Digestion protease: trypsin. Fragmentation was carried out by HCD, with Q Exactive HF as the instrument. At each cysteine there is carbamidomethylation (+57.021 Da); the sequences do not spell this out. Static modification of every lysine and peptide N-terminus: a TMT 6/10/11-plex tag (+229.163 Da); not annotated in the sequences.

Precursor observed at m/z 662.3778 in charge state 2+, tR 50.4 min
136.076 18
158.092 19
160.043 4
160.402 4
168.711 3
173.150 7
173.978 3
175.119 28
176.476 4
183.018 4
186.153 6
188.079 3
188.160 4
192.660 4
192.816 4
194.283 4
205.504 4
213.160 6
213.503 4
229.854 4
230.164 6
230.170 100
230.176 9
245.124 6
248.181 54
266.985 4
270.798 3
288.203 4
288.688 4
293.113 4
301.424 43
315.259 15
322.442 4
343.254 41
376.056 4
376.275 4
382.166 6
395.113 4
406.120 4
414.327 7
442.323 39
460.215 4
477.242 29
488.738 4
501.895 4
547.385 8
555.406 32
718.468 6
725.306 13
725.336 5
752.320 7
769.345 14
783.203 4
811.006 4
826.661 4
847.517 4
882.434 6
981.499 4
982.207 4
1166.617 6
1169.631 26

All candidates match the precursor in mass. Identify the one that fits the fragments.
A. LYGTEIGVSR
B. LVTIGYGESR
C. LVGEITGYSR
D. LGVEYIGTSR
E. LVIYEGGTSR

E, i.e. LVIYEGGTSR. Ion types: b and y; matched: 3 for A, 5 for B, 5 for C, 3 for D and 10 for E.

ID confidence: 99%
Interpreted peaks:
230.170 → whole tag
343.254 → b1
442.323 → b2
555.406 → b3
477.242 → y5
175.119 → y1
158.092 → y1-17
136.076 → imm. Y
315.259 → a1
769.345 → y7
752.320 → y7-17
414.327 → a2
245.124 → y2-17
882.434 → y8
213.160 → int VI
718.468 → b4
847.517 → b5
460.215 → y5-17
293.113 → int YE
981.499 → y9